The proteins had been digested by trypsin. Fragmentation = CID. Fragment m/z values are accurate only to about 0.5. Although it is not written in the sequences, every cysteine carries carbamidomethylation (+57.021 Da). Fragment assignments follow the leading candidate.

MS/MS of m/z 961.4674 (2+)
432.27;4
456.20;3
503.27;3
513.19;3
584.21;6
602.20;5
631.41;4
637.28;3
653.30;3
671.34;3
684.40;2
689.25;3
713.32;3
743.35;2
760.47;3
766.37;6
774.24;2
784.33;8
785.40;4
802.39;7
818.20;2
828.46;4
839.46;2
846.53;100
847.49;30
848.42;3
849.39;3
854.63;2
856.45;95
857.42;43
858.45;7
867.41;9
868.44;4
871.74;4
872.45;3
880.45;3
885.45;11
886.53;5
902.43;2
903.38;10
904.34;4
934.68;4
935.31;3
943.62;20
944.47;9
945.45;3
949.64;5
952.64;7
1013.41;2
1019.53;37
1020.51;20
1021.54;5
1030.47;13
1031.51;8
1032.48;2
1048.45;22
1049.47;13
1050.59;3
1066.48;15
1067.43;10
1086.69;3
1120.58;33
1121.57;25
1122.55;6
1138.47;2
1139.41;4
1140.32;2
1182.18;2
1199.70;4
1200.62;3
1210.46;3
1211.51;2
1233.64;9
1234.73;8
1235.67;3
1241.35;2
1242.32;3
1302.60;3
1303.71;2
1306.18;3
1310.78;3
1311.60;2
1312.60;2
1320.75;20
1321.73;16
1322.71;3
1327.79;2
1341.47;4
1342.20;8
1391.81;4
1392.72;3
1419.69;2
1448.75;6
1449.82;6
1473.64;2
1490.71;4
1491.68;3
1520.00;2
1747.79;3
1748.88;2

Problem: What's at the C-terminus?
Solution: Residue: arginine (R).

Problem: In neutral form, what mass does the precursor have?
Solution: Multiplying (m/z − 1.00728) by 2 gives a neutral mass of 1920.920 Da.

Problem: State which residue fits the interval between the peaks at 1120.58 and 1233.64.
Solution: Here the gap is 113.06, a match for leucine or isoleucine (L/I) with its residue mass of 113.08.

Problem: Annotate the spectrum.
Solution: y4 432.27, y6 +QA 631.41, y8 +PQ 856.45, y9 +Y 1019.53, y10 +T 1120.58, y11 +L 1233.64, y12 +S 1320.75, y13 +A 1391.81, y14 +G 1448.75, y15^2 +A 760.47, b7 602.20, b8 +S 689.25, b9 +L 802.39, b10 +T 903.38, b11 +Y 1066.48, b14 +PQQ 1419.69, b15 +A 1490.71, b18 +GTV 1747.79, y8-NH3 839.46, y12-H2O 1302.60, b5-H2O 456.20, b6-H2O 513.19, b7-H2O 584.21, b8-H2O 671.34, b9-H2O 784.33, b10-H2O 885.45, b11-H2O 1048.45, b15-NH3 1473.64, b9-H2O isotope 785.40, y8 isotope 857.42, b10-H2O isotope 886.53, b10 isotope 904.34, y9 isotope 1020.51, b11-H2O isotope 1049.47, b11 isotope 1067.43, y10 isotope 1121.57, y11 isotope 1234.73, y12 isotope 1321.73, y13 isotope 1392.72, y14 isotope 1449.82, b15 isotope 1491.68, b18 isotope 1748.88

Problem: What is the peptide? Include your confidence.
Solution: ESADAGASLTYPQQAGTVR
Estimated confidence: very strong, 99%

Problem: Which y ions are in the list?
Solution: y4, y6, y8, y9, y10, y11, y12, y13, y14 and y15.

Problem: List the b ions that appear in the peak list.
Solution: b7, b8, b9, b10, b11, b14, b15 and b18.

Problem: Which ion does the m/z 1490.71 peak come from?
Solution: Peak at m/z 1490.71, assigned b15: the first 15 residues (ESADAGASLTYPQQA), charge 1+.

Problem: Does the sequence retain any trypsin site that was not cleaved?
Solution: Count: 0.